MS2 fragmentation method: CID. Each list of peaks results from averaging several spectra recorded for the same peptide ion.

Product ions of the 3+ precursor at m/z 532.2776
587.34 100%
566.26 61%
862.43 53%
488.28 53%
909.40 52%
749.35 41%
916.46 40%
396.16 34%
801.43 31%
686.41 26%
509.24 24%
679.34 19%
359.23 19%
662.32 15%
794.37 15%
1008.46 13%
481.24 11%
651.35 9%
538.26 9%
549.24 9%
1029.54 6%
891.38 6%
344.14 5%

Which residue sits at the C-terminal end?
Arginine (R).

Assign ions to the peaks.
587.34 → y5
566.26 → b6
488.28 → y4
909.40 → b9
916.46 → y8
396.16 → b4
801.43 → y7
686.41 → y6
509.24 → b5
679.34 → b7
359.23 → y3
662.32 → b7-17
794.37 → b8
1008.46 → b10
481.24 → a5
651.35 → a7
538.26 → a6
549.24 → b6-17
1029.54 → y9
891.38 → b9-18
344.14 → internal LDD

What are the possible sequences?
HSGNIGLDDVVEIAR
Est. probability: 0.99

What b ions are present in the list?
b4, b5, b6, b7, b8, b9 and b10.

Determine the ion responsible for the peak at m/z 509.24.
The annotation at m/z 509.24 is b5, which stands for the first 5 residues (HSGNI), charge 1+.